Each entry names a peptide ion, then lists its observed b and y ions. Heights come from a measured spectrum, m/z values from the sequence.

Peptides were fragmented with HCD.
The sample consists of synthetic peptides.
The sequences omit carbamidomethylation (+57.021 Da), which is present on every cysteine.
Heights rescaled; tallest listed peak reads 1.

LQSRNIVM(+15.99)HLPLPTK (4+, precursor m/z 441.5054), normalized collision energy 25
```text
147.113/0.10 = y1
242.150/0.13 = b2
248.160/0.04 = y2
278.179/0.17 = y5^2
300.167/0.02 = b5^2
334.721/0.04 = y6^2
345.213/0.55 = y3
356.709/0.02 = b6^2
365.862/0.12 = b9^3
403.250/0.03 = y7^2
403.557/0.10 = b10^3
406.243/0.01 = b7^2
435.908/0.01 = b11^3
458.297/0.04 = y4
473.603/0.01 = b12^3
476.768/0.05 = y8^2
479.761/0.06 = b8^2
507.957/0.65 = y13^3
526.302/0.06 = y9^2
539.636/0.02 = b14^3
548.290/0.65 = b9^2
550.643/0.60 = y14^3
555.350/1.00 = y5
599.326/0.05 = b5
604.832/0.11 = b10^2
653.358/0.06 = b11^2
668.434/0.06 = y6
709.900/0.08 = b12^2
712.410/0.02 = b6
805.493/0.03 = y7
811.478/0.02 = b7
952.528/0.01 = y8
958.514/0.13 = b8
```

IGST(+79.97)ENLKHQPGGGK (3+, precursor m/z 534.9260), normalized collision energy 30
```text
147.113/0.04 = y1
171.113/0.18 = b2
204.134/0.03 = y2
258.145/0.04 = b3
261.156/0.02 = y3
318.177/0.03 = y4
340.677/0.11 = y7^2
404.725/0.03 = y8^2
415.230/0.45 = y5
461.267/0.01 = y9^2
518.288/0.11 = y10^2
530.745/0.02 = b9^2
543.289/0.07 = y6
582.810/0.21 = y11^2
594.774/0.07 = b10^2
680.347/0.19 = y7
682.244/0.02 = b6
700.322/0.03 = b13^2
716.833/0.10 = y13^2
728.833/0.02 = b14^2
745.343/1.00 = y14^2
808.442/0.05 = y8
921.526/0.02 = y9
1035.569/0.02 = y10
```

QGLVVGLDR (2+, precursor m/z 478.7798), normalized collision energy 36
```text
175.119/0.44 = y1
186.087/0.16 = b2
290.146/0.05 = y2
299.171/0.23 = b3
398.240/0.02 = b4
403.230/0.05 = y3
460.251/0.87 = y4
559.320/1.00 = y5
658.388/0.51 = y6
771.472/0.24 = y7
782.441/0.01 = b8
828.494/0.17 = y8
```

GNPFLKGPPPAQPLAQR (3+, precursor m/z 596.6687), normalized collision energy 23
```text
172.072/0.12 = b2
269.124/0.02 = b3
292.679/0.37 = y5^2
356.709/0.03 = y6^2
374.215/0.05 = y3
406.227/0.01 = b8^2
416.193/0.02 = b4
440.754/0.02 = y8^2
454.753/0.05 = b9^2
487.299/0.04 = y4
489.280/0.05 = y9^2
529.277/0.05 = b5
537.806/0.04 = y10^2
538.798/0.05 = b11^2
566.317/0.06 = y11^2
584.352/1.00 = y5
602.827/0.17 = b12^2
630.365/0.10 = y12^2
686.907/0.13 = y13^2
712.410/0.11 = y6
714.393/0.02 = b7
743.414/0.02 = b15^2
760.441/0.09 = y14^2
783.447/0.08 = y7
808.967/0.47 = y15^2
811.446/0.02 = b8
880.500/0.11 = y8
977.553/0.02 = y9
1074.605/0.01 = y10
1076.589/0.09 = b11
1131.627/0.02 = y11
1204.647/0.06 = b12
```

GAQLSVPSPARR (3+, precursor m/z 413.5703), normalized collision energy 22
```text
129.066/0.11 = b2
175.119/0.01 = y1
257.124/0.19 = b3
342.201/0.37 = y6^2
370.208/0.04 = b4
391.735/0.13 = y7^2
435.251/0.91 = y8^2
457.241/0.01 = b5
491.793/1.00 = y9^2
555.823/0.38 = y10^2
683.395/0.03 = y6
```

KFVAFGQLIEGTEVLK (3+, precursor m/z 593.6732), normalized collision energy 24
```text
147.113/0.04 = y1
260.197/0.04 = y2
325.687/0.02 = b6^2
359.265/0.03 = y3
375.239/0.04 = b3
388.213/0.02 = y7^2
389.716/0.10 = b7^2
444.755/0.17 = y8^2
446.258/0.24 = b8^2
488.308/0.02 = y4
501.298/0.04 = y9^2
502.800/0.09 = b9^2
567.321/0.04 = b10^2
589.356/0.04 = y5
593.345/0.25 = b5
593.838/0.08 = y11^2
646.377/0.48 = y6
650.366/0.03 = b6
710.877/0.01 = b13^2
760.411/0.02 = b14^2
775.420/1.00 = y7
778.425/0.47 = b7
888.504/0.35 = y8
891.509/0.60 = b8
1001.588/0.08 = y9
1004.593/0.08 = b9
```